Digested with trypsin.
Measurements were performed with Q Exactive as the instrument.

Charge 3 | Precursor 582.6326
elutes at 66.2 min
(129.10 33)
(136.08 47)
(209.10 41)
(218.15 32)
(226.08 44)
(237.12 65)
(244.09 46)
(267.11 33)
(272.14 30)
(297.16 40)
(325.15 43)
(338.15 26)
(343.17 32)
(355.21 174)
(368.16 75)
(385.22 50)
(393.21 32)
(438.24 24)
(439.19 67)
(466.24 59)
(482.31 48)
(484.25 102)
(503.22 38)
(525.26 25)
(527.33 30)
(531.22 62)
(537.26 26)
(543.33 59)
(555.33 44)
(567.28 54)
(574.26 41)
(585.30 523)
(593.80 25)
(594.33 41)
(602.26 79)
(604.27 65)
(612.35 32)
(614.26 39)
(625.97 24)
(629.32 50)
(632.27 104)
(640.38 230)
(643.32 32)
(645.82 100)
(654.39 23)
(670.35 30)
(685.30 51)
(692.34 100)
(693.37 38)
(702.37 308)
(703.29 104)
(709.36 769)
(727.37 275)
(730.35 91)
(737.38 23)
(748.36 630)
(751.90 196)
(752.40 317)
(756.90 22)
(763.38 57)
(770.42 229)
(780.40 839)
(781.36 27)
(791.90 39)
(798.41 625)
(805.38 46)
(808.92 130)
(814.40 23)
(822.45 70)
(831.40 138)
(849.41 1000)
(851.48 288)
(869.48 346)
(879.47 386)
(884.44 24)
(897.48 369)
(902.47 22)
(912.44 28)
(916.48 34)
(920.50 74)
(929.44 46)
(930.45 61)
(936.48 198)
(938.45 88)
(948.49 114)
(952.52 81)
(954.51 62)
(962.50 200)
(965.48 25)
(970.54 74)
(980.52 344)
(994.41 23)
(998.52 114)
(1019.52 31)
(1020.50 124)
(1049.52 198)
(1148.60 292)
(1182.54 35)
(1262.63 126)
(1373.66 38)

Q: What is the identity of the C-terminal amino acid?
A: Lysine, symbol K.

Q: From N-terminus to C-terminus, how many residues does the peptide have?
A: It has 15 residues.

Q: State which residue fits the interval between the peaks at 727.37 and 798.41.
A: With a residue mass of 71.04, alanine (A) matches the gap of 71.04.

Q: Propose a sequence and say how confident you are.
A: {"ENVIRDAVTYTEHAK": 0.99}

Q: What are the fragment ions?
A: 129.10 [y1-H2O] | 136.08 [Y immonium] | 209.10 [internal HA] | 218.15 [y2] | 226.08 [b2-H2O] | 244.09 [b2] | 267.11 [internal EH] | 272.14 [internal RD] | 325.15 [b3-H2O] | 338.15 [internal EHA] | 343.17 [b3] | 355.21 [y3] | 368.16 [internal TEH] | 385.22 [internal IRD] | 438.24 [b4-H2O] | 439.19 [internal TEHA] | 466.24 [y4-H2O] | 484.25 [y4] | 531.22 [internal YTEH] | 567.28 [y5-H2O] | 585.30 [y5] | 594.33 [b5-H2O] | 612.35 [b5] | 645.82 [y11^2+] | 693.37 [y12-H2O^2+] | 702.37 [y12^2+] | 709.36 [b6-H2O] | 727.37 [b6] | 730.35 [y6-H2O] | 748.36 [y6] | 751.90 [y13^2+] | 752.40 [y13^2+ iso1] | 770.42 [a7] | 780.40 [b7-H2O] | 798.41 [b7] | 808.92 [y14^2+] | 831.40 [y7-H2O] | 849.41 [y7] | 869.48 [a8] | 879.47 [b8-H2O] | 897.48 [b8] | 948.49 [y8] | 970.54 [a9] | 980.52 [b9-H2O] | 998.52 [b9] | 1019.52 [y9] | 1262.63 [b11] | 1373.66 [b12-H2O]

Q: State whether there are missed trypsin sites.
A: 1 missed: after R5.

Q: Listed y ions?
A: y2, y3, y4, y5, y6, y7, y8, y9, y11, y12, y13 and y14.

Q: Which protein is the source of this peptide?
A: Histone H4 (H4c1, P62806), residues 64 to 78; number of other genes with the same peptide: 1.

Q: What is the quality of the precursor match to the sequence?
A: We calculate m/z 582.6321, so the error is +0.9 ppm.